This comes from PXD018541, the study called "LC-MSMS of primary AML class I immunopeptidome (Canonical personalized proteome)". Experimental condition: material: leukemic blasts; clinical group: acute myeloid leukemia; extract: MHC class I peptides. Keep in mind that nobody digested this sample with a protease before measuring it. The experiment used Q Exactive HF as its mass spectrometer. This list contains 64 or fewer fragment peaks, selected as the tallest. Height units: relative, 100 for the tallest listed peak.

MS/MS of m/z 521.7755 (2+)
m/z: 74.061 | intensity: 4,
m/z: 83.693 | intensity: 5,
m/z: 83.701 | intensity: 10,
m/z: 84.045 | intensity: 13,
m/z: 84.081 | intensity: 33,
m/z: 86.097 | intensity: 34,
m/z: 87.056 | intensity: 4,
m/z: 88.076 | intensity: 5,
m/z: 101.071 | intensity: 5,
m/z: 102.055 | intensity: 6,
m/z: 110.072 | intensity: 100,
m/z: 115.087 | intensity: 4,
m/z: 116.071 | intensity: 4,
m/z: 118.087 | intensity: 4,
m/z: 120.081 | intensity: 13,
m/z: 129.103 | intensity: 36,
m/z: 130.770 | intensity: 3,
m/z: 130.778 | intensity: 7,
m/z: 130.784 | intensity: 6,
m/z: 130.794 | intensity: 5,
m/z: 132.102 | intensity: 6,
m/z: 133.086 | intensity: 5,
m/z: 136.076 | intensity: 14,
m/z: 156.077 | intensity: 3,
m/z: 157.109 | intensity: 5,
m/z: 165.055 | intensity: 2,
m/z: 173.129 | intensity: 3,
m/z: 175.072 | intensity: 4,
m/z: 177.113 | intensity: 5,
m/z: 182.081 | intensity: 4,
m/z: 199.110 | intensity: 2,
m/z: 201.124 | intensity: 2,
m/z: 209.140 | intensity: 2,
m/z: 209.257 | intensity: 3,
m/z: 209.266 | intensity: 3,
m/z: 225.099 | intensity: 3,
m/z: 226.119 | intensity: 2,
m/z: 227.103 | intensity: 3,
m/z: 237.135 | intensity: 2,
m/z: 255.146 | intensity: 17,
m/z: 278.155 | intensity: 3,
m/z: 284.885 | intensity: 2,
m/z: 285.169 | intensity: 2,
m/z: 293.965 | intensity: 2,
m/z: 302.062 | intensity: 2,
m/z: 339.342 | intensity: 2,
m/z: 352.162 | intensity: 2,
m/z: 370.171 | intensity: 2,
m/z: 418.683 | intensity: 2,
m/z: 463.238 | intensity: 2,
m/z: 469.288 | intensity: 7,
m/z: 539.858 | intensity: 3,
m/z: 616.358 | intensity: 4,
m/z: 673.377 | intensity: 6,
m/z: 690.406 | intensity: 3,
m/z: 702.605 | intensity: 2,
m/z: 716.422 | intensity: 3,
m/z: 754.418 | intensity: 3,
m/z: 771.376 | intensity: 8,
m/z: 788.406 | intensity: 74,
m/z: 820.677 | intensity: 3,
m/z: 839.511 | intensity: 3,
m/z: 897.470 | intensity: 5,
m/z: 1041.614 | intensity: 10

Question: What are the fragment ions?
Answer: {"Q-NH3 immonium": 84.045, "L/I immonium": 86.097, "Q immonium": 101.071, "H immonium": 110.072, "y1": 118.087, "F immonium": 120.081, "y2-H2O": 237.135, "y2": 255.146, "b2": 285.169, "y3-H2O": 352.162, "y3": 370.171, "b8²⁺": 463.238, "b4": 469.288, "b5": 616.358, "b6": 673.377, "b7-NH3": 771.376, "b7": 788.406}

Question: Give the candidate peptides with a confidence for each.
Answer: RQALFGDHV
How sure: 99%

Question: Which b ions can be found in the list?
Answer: b2, b4, b5, b6, b7 and b8.

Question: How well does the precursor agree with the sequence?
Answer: The m/z should be 521.7751 in theory, so the error is +0.8 ppm.